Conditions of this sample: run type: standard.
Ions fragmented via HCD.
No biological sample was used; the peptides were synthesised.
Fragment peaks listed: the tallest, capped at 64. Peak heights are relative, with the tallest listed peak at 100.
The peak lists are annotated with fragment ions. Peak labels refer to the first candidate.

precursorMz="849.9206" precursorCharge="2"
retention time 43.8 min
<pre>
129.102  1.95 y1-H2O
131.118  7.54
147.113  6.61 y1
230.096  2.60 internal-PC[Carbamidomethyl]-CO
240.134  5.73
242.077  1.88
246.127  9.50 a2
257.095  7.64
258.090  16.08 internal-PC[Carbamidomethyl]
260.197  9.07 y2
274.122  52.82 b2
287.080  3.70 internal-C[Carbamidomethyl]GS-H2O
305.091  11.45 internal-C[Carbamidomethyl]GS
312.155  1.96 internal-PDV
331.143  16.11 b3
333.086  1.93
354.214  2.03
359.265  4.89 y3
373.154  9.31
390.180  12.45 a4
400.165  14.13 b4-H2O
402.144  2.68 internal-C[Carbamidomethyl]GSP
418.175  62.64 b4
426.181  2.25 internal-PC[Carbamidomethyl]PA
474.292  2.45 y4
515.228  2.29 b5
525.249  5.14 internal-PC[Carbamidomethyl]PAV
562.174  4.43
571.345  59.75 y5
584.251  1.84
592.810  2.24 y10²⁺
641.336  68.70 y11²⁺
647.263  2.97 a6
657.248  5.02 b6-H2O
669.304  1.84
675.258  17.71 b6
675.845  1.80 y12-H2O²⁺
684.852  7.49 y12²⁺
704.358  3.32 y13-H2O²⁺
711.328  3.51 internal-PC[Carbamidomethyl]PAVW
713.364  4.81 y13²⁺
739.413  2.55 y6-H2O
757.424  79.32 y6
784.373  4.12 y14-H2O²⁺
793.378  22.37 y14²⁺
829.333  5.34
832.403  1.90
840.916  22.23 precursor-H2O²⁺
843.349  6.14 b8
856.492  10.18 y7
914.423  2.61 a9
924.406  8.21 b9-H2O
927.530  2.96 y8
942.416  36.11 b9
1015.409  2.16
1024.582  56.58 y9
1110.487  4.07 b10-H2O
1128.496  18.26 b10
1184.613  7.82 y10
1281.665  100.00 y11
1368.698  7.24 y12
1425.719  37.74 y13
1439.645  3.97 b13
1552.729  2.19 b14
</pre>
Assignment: IC[Carbamidomethyl]GSPC[Carbamidomethyl]PAVWPDVIK [99%]
Chemical formula: C76H119N19O21S2 | Calculated mass: 1697.8269 Da | Precursor error: -0.2 ppm